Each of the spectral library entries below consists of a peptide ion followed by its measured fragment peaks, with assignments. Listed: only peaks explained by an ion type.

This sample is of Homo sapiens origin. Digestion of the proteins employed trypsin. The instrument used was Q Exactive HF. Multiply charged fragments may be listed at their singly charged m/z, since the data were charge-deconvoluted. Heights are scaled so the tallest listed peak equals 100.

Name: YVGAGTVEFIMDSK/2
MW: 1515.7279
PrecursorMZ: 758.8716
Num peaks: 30
147.113 8 y1
157.097 3 int VG
159.077 3 int GT
173.128 4 int TV-CO
186.088 3 int GAG
201.123 5 int TV
216.133 5 y2-H2O
228.134 5 int VGA
229.117 4 int VE
234.145 24 y2
235.144 100 a2
263.139 22 b2
277.117 5 int EF
287.136 4 int GAGT
320.160 24 b3
349.172 10 y3
376.185 6 int VEF
387.190 4 int GTVE
390.201 4 int EFI
480.212 23 y4
593.297 14 y5
740.361 19 y6
851.391 3 y7-H2O
869.409 16 y7
968.471 11 y8
1069.522 4 y9
1126.539 12 y10
1197.574 5 y11
1236.586 4 y12-H2O
1254.602 31 y12
Conf.: 99%

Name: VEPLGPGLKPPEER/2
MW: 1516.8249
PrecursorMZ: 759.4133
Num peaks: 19
175.119 15 y1
201.124 15 a2
212.102 10 int GPG
229.119 9 b2
268.164 13 int PLG
304.160 15 y2
325.186 8 int LGPG
530.260 6 y4
535.320 6 int PLGPGL
596.844 5 y11^2
627.308 84 y5
709.889 24 y13^2
755.406 17 y6
1022.564 29 y9
1079.584 22 y10
1192.651 7 y11
1289.719 100 y12
1400.742 23 y13-H2O
1418.753 9 y13
Conf.: 90%

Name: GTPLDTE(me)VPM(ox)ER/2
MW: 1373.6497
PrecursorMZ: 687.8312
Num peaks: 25
158.092 9 y1-NH3
159.076 11 b2
175.119 53 y1
238.119 18 b3-H2O
256.128 10 b3
326.170 71 int PLD
427.219 14 int TPLD
484.250 62 y4-CH4SO
531.219 11 y4-NH3
548.248 80 y4
560.278 85 y9^2
570.276 9 int PLDTE(me)
583.320 20 y5-CH4SO
608.794 9 y10^2
647.316 46 y5
726.376 20 y6-CH4SO
790.373 28 y6
827.426 59 y7-CH4SO
891.423 47 y7
942.451 100 y8-CH4SO
988.438 15 y8-H2O
1006.450 80 y8
1055.535 29 y9-CH4SO
1119.525 22 y9
1198.568 12 y10-H2O
Conf.: 90%